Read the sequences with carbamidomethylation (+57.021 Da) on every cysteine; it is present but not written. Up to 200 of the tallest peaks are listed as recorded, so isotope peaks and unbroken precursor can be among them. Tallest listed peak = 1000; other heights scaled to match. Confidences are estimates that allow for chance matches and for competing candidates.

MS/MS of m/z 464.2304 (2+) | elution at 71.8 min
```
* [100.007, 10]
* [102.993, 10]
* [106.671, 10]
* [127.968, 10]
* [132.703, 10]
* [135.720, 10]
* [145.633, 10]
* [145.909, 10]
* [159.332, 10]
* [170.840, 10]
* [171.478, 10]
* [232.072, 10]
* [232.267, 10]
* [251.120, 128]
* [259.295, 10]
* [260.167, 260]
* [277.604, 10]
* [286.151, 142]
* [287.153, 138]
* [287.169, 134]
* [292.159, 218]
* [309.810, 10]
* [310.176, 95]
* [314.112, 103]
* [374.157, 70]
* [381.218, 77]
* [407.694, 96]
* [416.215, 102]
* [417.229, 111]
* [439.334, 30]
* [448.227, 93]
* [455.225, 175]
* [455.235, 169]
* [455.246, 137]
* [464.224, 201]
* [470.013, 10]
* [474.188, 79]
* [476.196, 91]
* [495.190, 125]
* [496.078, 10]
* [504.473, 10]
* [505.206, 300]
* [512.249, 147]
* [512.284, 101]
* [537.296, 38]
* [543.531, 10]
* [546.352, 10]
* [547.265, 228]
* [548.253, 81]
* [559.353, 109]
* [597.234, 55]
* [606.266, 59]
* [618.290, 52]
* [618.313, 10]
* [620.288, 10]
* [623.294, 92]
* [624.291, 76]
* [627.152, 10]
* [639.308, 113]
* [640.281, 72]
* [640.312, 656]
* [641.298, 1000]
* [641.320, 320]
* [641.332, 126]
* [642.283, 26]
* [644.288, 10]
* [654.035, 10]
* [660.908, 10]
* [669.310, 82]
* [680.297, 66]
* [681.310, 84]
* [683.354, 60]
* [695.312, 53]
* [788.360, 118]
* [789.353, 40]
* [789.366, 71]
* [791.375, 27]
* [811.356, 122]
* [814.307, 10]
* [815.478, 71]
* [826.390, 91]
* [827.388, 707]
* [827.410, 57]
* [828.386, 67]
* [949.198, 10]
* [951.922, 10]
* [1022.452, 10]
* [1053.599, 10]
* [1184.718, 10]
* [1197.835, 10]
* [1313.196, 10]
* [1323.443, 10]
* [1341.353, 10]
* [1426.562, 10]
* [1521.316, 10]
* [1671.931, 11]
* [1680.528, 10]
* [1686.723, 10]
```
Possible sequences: {"[Delta:H(2)C(2)]-LFEMAYK": "fairly confident"}
Share of listed intensity explained: 27%; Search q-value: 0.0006; Protein: Stress-70 protein, mitochondrial (HSPA9, P38646); Location: 647-653; Taxon: Homo sapiens
Interpreted peaks: 310.176 -> y2, 381.218 -> y3, 416.215 -> b3, 455.235 -> p-H2O++, 495.190 -> internal EMAY, 512.249 -> y4, 547.265 -> b4, 618.290 -> b5, 623.294 -> y5-H2O, 641.298 -> y5, 788.360 -> y6, 789.366 -> y6 iso1

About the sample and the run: Source organism: Homo sapiens. The sample: material: esophagogastric junction tissue. The protease used was trypsin. Measurements were performed with autoflex as the instrument.